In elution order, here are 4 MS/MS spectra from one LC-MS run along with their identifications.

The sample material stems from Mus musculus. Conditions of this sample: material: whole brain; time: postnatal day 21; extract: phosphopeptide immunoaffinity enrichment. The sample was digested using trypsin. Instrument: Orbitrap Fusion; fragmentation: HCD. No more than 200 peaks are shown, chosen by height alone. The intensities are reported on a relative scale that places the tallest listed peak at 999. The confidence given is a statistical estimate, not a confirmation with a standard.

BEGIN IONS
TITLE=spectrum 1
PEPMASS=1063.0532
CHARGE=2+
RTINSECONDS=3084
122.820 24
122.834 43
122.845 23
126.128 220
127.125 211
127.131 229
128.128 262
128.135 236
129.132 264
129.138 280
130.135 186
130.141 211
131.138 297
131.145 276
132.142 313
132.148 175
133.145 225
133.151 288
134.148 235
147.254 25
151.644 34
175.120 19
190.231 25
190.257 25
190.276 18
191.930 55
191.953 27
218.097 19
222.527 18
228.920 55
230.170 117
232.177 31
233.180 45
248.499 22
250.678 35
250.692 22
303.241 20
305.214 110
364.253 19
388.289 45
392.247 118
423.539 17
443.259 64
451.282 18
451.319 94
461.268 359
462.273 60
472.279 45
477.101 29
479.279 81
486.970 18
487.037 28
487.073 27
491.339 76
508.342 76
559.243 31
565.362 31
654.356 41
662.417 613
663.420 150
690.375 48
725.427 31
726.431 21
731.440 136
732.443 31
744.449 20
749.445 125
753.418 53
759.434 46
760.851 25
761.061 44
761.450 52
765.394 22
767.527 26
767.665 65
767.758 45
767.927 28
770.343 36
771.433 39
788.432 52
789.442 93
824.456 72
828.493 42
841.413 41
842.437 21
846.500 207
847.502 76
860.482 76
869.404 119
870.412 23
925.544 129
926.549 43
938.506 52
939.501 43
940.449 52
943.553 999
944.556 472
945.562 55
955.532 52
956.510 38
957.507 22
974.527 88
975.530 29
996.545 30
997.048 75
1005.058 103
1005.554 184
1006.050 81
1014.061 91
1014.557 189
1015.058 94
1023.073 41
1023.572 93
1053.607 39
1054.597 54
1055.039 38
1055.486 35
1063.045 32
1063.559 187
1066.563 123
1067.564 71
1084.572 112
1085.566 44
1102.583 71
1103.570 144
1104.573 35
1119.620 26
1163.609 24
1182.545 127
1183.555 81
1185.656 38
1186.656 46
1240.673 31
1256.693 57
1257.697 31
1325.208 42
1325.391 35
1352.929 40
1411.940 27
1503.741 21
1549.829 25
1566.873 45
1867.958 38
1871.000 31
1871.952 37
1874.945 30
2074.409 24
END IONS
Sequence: [TMTpro]-SS[Phospho]PNVANQPPSPGGK[TMTpro] (99%)
Modified residues: a TMTpro tag on the N-terminus, phosphorylation on S2 and a TMTpro tag on K15; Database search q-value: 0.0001; Source protein: Afadin (Afdn, Q9QZQ1); Stretches of unproven order: P3-N4, N7-Q8
Fragment annotation:
* 451.319 = y1
* 508.342 = y2
* 565.362 = y3
* 662.417 = y4
* 749.445 = y5
* 846.500 = y6
* 943.553 = y7
* 472.279 = y7++
* 1185.656 = y9
* 1256.693 = y10
* 1566.873 = y13
* 392.247 = b1
* 559.243 = b2
* 770.343 = b4
* 869.404 = b5
* 940.449 = b6
* 1182.545 = b8
* 731.440 = y5-H2O
* 828.493 = y6-H2O
* 925.544 = y7-H2O
* 1053.607 = y8-H2O
* 1054.597 = y8-NH3
* 1549.829 = y13-NH3
* 461.268 = b2-H3PO4
* 771.433 = b5-H3PO4
* 956.510 = b7-H3PO4
* 1084.572 = b8-H3PO4
* 364.253 = a1
* 841.413 = a5
* 1014.061 = precursor-H3PO4++
* 1063.045 = precursor++
* 305.214 = tag ion
* 126.128 = reporter ion
* 127.125 = reporter ion
* 127.131 = reporter ion
* 128.128 = reporter ion
* 128.135 = reporter ion
* 129.132 = reporter ion
* 129.138 = reporter ion
* 130.135 = reporter ion
* 130.141 = reporter ion
* 131.138 = reporter ion
* 131.145 = reporter ion
* 132.142 = reporter ion
* 132.148 = reporter ion
* 133.145 = reporter ion
* 133.151 = reporter ion
* 134.148 = reporter ion
* 462.273 = b2-H3PO4 isotope
* 663.420 = y4 isotope
* 732.443 = y5-H2O isotope
* 847.502 = y6 isotope
* 870.412 = b5 isotope
* 926.549 = y7-H2O isotope
* 944.556 = y7 isotope
* 945.562 = y7 2nd isotope
* 957.507 = b7-H3PO4 isotope
* 1014.557 = precursor-H3PO4++ isotope
* 1015.058 = precursor-H3PO4++ 2nd isotope
* 1183.555 = b8 isotope
* 1186.656 = y9 isotope
* 1257.697 = y10 isotope

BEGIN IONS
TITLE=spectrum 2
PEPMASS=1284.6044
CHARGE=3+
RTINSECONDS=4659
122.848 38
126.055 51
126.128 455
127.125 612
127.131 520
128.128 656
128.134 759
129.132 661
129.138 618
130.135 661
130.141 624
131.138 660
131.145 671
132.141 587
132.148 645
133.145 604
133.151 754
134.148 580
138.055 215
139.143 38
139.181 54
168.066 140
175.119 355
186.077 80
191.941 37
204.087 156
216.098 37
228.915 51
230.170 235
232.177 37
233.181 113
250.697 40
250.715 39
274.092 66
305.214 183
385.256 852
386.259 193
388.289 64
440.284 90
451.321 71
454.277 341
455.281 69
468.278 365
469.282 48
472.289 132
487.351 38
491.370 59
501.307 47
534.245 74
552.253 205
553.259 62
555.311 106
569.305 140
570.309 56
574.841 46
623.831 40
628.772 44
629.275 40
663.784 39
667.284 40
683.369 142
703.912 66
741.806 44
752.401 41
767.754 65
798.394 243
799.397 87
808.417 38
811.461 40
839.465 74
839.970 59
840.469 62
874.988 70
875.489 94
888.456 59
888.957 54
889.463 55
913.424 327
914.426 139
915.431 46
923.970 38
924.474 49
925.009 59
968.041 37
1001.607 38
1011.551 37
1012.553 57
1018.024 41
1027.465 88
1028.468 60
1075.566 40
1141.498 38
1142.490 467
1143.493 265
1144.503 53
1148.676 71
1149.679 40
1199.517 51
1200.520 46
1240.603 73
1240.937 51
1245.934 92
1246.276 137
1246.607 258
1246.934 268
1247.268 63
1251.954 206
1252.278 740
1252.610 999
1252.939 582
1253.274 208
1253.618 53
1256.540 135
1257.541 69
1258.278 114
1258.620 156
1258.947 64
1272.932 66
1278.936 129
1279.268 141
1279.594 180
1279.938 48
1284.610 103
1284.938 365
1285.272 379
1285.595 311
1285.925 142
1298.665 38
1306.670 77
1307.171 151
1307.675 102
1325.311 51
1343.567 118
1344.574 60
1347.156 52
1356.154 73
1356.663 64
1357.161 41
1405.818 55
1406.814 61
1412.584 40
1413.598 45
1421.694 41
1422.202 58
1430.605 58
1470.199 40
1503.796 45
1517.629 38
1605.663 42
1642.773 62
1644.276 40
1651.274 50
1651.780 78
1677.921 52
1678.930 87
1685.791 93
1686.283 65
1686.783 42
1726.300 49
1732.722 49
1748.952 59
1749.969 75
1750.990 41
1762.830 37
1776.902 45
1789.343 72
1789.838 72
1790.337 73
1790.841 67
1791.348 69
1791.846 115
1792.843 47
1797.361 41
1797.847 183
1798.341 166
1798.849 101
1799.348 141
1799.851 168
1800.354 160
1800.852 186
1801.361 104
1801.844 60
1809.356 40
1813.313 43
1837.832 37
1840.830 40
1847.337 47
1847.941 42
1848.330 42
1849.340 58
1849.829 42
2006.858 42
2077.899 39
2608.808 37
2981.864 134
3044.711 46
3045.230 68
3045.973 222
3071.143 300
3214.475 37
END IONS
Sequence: [TMTpro]-YSQDDNDGGSSSSGASSVAGSQGTVFK[TMTpro]DS[Phospho]PLR (99%)
Modified residues: a TMTpro tag on the N-terminus, a TMTpro tag on K27 and phosphorylation on S29; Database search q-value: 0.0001; Stretches of unproven order: S13-A15, S16-V18, G20-Q22, G23-V25, F26-K27, P30-L31
Fragment annotation:
* 175.119 = y1
* 385.256 = y3
* 552.253 = y4
* 667.284 = y5
* 623.831 = y7++
* 1503.796 = y10
* 752.401 = y10++
* 888.456 = y13++
* 923.970 = y14++
* 1470.199 = y27++
* 468.278 = b1
* 555.311 = b2
* 683.369 = b3
* 798.394 = b4
* 913.424 = b5
* 1027.465 = b6
* 1142.490 = b7
* 1199.517 = b8
* 1256.540 = b9
* 1343.567 = b10
* 1430.605 = b11
* 1517.629 = b12
* 1732.722 = b15
* 454.277 = y4-H3PO4
* 534.245 = y4-H2O
* 569.305 = y5-H3PO4
* 1001.607 = y6-H3PO4
* 501.307 = y6-H3PO4++
* 1148.676 = y7-H3PO4
* 574.841 = y7-H3PO4++
* 1405.818 = y10-H3PO4
* 1677.921 = y13-H3PO4
* 839.465 = y13-H3PO4++
* 1748.952 = y14-H3PO4
* 874.988 = y14-H3PO4++
* 968.041 = y16-H3PO4++
* 1011.551 = y17-H3PO4++
* 1306.670 = y25-H3PO4++
* 1347.156 = y25-NH3++
* 1412.584 = b11-H2O
* 440.284 = a1
* 1251.954 = precursor-H3PO4+++
* 1278.936 = precursor-NH3+++
* 1284.610 = precursor+++
* 216.098 = internal SQ
* 305.214 = tag ion
* 126.128 = reporter ion
* 127.125 = reporter ion
* 127.131 = reporter ion
* 128.128 = reporter ion
* 128.134 = reporter ion
* 129.132 = reporter ion
* 129.138 = reporter ion
* 130.135 = reporter ion
* 130.141 = reporter ion
* 131.138 = reporter ion
* 131.145 = reporter ion
* 132.141 = reporter ion
* 132.148 = reporter ion
* 133.145 = reporter ion
* 133.151 = reporter ion
* 134.148 = reporter ion
* 386.259 = y3 isotope
* 455.281 = y4-H3PO4 isotope
* 469.282 = b1 isotope
* 553.259 = y4 isotope
* 570.309 = y5-H3PO4 isotope
* 799.397 = b4 isotope
* 839.970 = y13-H3PO4++ isotope
* 840.469 = y13-H3PO4++ 2nd isotope
* 875.489 = y14-H3PO4++ isotope
* 888.957 = y13++ isotope
* 889.463 = y13++ 2nd isotope
* 914.426 = b5 isotope
* 915.431 = b5 2nd isotope
* 924.474 = y14++ isotope
* 1028.468 = b6 isotope
* 1143.493 = b7 isotope
* 1144.503 = b7 2nd isotope
* 1149.679 = y7-H3PO4 isotope
* 1200.520 = b8 isotope
* 1252.278 = precursor-H3PO4+++ isotope
* 1252.610 = precursor-H3PO4+++ 2nd isotope
* 1252.939 = precursor-H3PO4+++ 3rd isotope
* 1257.541 = b9 isotope
* 1279.268 = precursor-NH3+++ isotope
* 1279.594 = precursor-NH3+++ 2nd isotope
* 1279.938 = precursor-NH3+++ 3rd isotope
* 1284.938 = precursor+++ isotope
* 1285.272 = precursor+++ 2nd isotope
* 1285.595 = precursor+++ 3rd isotope
* 1307.171 = y25-H3PO4++ isotope
* 1307.675 = y25-H3PO4++ 2nd isotope
* 1344.574 = b10 isotope
* 1406.814 = y10-H3PO4 isotope
* 1413.598 = b11-H2O isotope
* 1678.930 = y13-H3PO4 isotope
* 1749.969 = y14-H3PO4 isotope

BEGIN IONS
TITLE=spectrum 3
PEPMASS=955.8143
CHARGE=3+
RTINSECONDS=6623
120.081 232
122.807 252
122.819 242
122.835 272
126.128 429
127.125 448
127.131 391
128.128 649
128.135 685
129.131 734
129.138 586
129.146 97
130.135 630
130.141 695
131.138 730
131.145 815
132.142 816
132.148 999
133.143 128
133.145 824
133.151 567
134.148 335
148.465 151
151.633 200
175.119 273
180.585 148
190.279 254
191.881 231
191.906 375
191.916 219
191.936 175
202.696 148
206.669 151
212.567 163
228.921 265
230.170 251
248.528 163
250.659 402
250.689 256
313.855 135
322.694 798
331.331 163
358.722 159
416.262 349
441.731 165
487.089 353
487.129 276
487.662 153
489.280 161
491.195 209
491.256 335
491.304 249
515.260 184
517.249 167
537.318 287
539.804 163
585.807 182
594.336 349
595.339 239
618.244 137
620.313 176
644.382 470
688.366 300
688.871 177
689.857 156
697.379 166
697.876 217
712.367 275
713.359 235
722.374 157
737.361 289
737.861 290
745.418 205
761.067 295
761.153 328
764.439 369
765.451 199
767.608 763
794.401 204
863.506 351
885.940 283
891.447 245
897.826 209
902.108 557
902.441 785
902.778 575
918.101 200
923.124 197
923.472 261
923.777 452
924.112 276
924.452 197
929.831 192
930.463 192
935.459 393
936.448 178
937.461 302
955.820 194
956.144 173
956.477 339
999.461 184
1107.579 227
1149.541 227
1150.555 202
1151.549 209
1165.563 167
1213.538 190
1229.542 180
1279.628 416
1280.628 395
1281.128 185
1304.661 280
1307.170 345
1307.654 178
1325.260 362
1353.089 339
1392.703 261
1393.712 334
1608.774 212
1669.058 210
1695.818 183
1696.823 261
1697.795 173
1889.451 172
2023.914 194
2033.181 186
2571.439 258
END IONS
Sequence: [TMTpro]-RNS[Phospho]PAFLSTDLGDEDVGLGPPAPR (90%)
Modified residues: a TMTpro tag on the N-terminus and phosphorylation on S3; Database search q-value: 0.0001; Source protein: SH3 and multiple ankyrin repeat domains protein 2 (Shank2, Q80Z38); Stretches of unproven order: R1-L7, T9-D10, G12-D13, E14-D15, G17-L18, P20-P23
Fragment annotation:
* 175.119 = y1
* 537.318 = y5
* 594.336 = y6
* 764.439 = y8
* 863.506 = y9
* 1107.579 = y11
* 1279.628 = y13
* 1392.703 = y14
* 1608.774 = y16
* 1695.818 = y17
* 585.807 = b7++
* 737.361 = b10++
* 644.382 = b3-H3PO4
* 322.694 = b3-H3PO4++
* 620.313 = b8-H2O++
* 688.366 = b10-H3PO4++
* 120.081 = imm F
* 126.128 = reporter ion
* 127.125 = reporter ion
* 127.131 = reporter ion
* 128.128 = reporter ion
* 128.135 = reporter ion
* 129.131 = reporter ion
* 129.138 = reporter ion
* 130.135 = reporter ion
* 130.141 = reporter ion
* 131.138 = reporter ion
* 131.145 = reporter ion
* 132.142 = reporter ion
* 132.148 = reporter ion
* 133.143 = reporter ion
* 133.145 = reporter ion
* 133.151 = reporter ion
* 134.148 = reporter ion
* 595.339 = y6 isotope
* 688.871 = b10-H3PO4++ isotope
* 737.861 = b10++ isotope
* 1280.628 = y13 isotope
* 1393.712 = y14 isotope
* 1696.823 = y17 isotope

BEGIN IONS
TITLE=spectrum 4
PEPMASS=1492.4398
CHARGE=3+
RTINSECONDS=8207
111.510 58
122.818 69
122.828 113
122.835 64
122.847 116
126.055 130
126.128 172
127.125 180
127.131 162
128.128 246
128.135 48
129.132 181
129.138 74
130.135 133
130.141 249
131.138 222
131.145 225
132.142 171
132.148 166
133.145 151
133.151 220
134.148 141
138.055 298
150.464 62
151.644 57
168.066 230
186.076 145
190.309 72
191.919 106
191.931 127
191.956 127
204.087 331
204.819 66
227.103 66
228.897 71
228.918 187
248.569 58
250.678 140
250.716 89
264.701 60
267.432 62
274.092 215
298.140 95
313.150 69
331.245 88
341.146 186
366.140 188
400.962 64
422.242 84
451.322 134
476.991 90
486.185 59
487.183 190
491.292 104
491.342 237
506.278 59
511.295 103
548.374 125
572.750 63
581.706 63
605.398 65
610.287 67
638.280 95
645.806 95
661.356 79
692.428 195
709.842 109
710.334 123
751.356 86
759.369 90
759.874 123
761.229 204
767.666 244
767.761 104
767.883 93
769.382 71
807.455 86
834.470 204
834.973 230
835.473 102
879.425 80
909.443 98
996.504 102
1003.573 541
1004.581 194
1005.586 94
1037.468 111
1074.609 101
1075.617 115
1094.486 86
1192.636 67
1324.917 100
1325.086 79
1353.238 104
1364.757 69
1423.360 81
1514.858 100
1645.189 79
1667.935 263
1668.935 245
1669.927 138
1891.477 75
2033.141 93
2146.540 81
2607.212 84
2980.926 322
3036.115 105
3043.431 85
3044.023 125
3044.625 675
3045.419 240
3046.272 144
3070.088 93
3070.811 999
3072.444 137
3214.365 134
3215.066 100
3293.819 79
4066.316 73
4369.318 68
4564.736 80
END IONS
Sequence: [TMTpro]-HS[Phospho]EEGLGPVQVVAEIPDQPEALQPGPGITAAPVDSGPK[TMTpro] (90%)
Modified residues: a TMTpro tag on the N-terminus, phosphorylation on S2 and a TMTpro tag on K38; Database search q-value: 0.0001; Source protein: Proline-rich transmembrane protein 2 (Prrt2, E9PUL5); Stretches of unproven order: H1-L6, P8-V9, V12-Q23, P24-A30, P32-V33
Fragment annotation:
* 451.322 = y1
* 548.374 = y2
* 605.398 = y3
* 692.428 = y4
* 807.455 = y5
* 1003.573 = y7
* 1074.609 = y8
* 1667.935 = y15
* 834.470 = y15++
* 1037.468 = b6
* 1094.486 = b7
* 645.806 = b9++
* 709.842 = b10++
* 759.369 = b11++
* 511.295 = b2-H3PO4
* 769.382 = b4-H3PO4
* 996.504 = b7-H3PO4
* 1192.636 = b9-H3PO4
* 126.128 = reporter ion
* 127.125 = reporter ion
* 127.131 = reporter ion
* 128.128 = reporter ion
* 128.135 = reporter ion
* 129.132 = reporter ion
* 129.138 = reporter ion
* 130.135 = reporter ion
* 130.141 = reporter ion
* 131.138 = reporter ion
* 131.145 = reporter ion
* 132.142 = reporter ion
* 132.148 = reporter ion
* 133.145 = reporter ion
* 133.151 = reporter ion
* 134.148 = reporter ion
* 759.874 = b11++ isotope
* 834.973 = y15++ isotope
* 835.473 = y15++ 2nd isotope
* 1004.581 = y7 isotope
* 1005.586 = y7 2nd isotope
* 1075.617 = y8 isotope
* 1668.935 = y15 isotope
* 1669.927 = y15 2nd isotope